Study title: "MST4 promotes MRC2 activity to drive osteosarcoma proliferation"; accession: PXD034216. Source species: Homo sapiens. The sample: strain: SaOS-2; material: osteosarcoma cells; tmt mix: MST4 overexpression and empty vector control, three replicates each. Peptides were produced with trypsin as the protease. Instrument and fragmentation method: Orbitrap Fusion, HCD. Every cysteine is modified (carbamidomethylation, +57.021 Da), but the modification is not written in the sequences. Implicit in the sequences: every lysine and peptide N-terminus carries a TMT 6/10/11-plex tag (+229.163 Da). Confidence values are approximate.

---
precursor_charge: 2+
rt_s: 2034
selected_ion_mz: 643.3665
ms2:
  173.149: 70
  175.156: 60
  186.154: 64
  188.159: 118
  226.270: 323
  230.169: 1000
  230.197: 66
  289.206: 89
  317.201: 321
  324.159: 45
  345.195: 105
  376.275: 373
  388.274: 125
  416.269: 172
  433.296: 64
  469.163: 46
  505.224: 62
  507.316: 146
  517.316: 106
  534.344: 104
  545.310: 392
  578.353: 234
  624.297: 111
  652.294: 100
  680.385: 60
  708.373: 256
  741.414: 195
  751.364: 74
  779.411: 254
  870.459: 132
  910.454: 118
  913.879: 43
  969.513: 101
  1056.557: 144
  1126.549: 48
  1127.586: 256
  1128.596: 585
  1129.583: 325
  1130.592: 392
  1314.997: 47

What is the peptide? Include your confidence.
SVEYAMK
Reliability: high

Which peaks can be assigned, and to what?
mz,ion
376.28,y1 +K
507.32,y2 +M
578.35,y3 +A
741.41,y4 +Y
870.46,y5 +E
969.51,y6 +V
317.20,b1 +S
416.27,b2 +V
545.31,b3 +E
708.37,b4 +Y
779.41,b5 +A
910.45,b6 +M
289.21,a1
388.27,a2
517.32,a3
230.17,tag ion

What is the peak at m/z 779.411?
The ion at m/z 779.411 is b5, corresponding to the first 5 residues (SVEYA), charge 1+.

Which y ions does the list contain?
y1, y2, y3, y4, y5 and y6.

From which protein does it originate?
DNA ligase 3 (LIG3, P49916), residues 491 to 497.